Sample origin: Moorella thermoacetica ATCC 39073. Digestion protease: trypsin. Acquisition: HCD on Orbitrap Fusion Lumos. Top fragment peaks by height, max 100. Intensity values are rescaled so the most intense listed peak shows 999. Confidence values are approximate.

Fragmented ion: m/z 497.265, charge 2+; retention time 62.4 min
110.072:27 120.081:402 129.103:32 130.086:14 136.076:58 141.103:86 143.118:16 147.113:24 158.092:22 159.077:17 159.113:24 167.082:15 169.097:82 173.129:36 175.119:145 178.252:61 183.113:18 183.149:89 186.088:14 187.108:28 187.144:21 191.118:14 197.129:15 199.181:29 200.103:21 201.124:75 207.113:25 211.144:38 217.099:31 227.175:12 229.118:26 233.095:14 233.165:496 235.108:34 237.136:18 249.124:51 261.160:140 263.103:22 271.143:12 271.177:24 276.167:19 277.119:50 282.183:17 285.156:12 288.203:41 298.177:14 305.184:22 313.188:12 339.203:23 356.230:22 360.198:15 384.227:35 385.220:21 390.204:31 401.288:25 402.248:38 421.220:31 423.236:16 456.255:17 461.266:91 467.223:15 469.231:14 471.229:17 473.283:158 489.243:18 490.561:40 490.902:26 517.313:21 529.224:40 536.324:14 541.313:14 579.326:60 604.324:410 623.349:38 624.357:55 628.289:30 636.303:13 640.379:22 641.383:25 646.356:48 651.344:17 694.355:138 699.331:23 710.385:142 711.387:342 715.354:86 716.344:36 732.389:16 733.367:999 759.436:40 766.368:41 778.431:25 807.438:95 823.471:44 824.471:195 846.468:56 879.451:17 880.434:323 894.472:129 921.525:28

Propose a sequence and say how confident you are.
LFEMANIR
Confidence: 99%

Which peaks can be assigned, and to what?
y6: 733.367
a2: 233.165
y5: 604.324
imm(F): 120.081
y7: 880.434
y4: 473.283
y1: 175.119
b2: 261.160
y6-H2O: 715.354
FE-CO internal: 249.124
FE internal: 277.119
y2: 288.203
y3: 402.248
y6-NH3: 716.344
b3: 390.204
y2-NH3: 271.177
y1-NH3: 158.092
y3-NH3: 385.220
y4-NH3: 456.255
AN internal: 186.088

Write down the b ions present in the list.
b2 and b3.

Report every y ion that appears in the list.
y1, y2, y3, y4, y5, y6 and y7.

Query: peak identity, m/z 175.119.
m/z: 175.119 | Ion: y1 | Description: the last residue (R), charge 1+

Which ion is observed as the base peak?
The peak at m/z 733.367 is the ion y6, which here means the last 6 residues (EMANIR), charge 1+.